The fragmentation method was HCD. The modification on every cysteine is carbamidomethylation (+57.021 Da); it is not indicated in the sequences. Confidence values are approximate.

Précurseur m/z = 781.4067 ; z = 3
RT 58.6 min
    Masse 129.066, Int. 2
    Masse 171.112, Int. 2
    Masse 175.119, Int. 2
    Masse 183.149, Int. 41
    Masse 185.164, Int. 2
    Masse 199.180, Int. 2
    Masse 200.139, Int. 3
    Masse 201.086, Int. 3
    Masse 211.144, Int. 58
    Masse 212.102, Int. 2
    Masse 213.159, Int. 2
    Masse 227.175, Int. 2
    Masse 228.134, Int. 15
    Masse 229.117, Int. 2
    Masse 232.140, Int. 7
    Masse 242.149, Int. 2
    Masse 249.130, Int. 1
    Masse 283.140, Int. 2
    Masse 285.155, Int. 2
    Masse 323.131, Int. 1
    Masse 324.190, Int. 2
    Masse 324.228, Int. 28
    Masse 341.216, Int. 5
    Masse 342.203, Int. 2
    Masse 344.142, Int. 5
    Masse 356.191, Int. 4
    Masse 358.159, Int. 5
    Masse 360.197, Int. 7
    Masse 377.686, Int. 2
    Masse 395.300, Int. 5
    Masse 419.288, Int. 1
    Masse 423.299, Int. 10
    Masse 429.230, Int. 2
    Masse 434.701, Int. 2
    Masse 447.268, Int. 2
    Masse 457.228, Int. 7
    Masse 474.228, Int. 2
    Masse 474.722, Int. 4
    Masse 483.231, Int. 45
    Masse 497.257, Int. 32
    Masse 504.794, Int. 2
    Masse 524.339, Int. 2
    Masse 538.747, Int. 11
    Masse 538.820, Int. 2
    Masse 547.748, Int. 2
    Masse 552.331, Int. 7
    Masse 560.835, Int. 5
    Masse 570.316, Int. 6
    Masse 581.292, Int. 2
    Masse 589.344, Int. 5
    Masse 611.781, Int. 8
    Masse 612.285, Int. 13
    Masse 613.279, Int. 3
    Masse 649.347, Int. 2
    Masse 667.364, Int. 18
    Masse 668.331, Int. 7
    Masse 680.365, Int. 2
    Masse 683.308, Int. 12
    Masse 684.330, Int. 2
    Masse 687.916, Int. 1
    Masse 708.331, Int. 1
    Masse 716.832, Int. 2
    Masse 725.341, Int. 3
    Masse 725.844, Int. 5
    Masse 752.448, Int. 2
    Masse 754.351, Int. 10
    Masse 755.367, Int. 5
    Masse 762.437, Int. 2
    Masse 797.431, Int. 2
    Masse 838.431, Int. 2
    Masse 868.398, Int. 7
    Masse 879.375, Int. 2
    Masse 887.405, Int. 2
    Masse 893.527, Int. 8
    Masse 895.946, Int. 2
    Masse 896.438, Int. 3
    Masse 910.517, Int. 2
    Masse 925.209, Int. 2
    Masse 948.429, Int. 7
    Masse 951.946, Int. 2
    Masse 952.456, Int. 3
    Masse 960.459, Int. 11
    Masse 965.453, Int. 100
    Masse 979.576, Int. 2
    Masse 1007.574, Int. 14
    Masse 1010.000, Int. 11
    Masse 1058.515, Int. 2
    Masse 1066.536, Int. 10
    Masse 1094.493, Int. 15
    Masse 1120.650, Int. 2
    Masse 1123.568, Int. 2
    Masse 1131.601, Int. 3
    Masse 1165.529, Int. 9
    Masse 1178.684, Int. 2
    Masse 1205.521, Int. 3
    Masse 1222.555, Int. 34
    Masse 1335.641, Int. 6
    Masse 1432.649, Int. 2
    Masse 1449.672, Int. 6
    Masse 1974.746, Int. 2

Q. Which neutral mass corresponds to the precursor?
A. Multiplying (m/z − 1.00728) by 3 gives a neutral mass of 2341.198 Da.

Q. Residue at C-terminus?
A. R, that is, arginine.

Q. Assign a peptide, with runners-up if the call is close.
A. PLIVEDLLNLGAEPNAADHQGR
Chance of being right: 99%

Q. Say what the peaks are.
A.
129.066	internal GA
171.112	internal LG
175.119	y1
183.149	a2
185.164	internal IV-CO
199.180	internal LI-CO
200.139	internal LN-CO
201.086	internal AE
211.144	b2
212.102	internal PN
213.159	internal IV
227.175	internal LI
228.134	internal LN
229.117	internal VE
232.140	y2
242.149	internal LGA
249.130	y4++
283.140	internal PNA
285.155	internal NLG
324.190	internal IVE-H2O
324.228	b3
341.216	internal LLN
342.203	internal IVE
344.142	internal VED
356.191	internal NLGA
358.159	internal EDL
360.197	y3
377.686	y7++
395.300	a4
423.299	b4
434.701	y8++
457.228	internal IVED
474.228	y9-H2O++
474.722	y9-NH3++
483.231	y9++
497.257	y4
524.339	a5
538.747	y10-H2O++
547.748	y10++
552.331	b5
611.781	y12++
612.285	y5
649.347	b6-H2O
667.364	b6
668.331	y13++
716.832	y14-NH3++
725.341	y14++
754.351	y7
762.437	b7-H2O
838.431	y16++
868.398	y8
893.527	b8
895.946	y17++
948.429	y9-NH3
951.946	y18-NH3++
952.456	y18-NH3++ M+1
960.459	y18++
965.453	y9
979.576	a9
1007.574	b9
1010.000	y19++
1066.536	y20++
1094.493	y10
1120.650	b10
1165.529	y11
1205.521	y12-NH3
1222.555	y12
1335.641	y13
1432.649	y14-NH3
1449.672	y14

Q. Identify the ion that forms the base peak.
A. m/z 965.453 corresponds to y9, i.e. the last 9 residues (PNAADHQGR), charge 1+.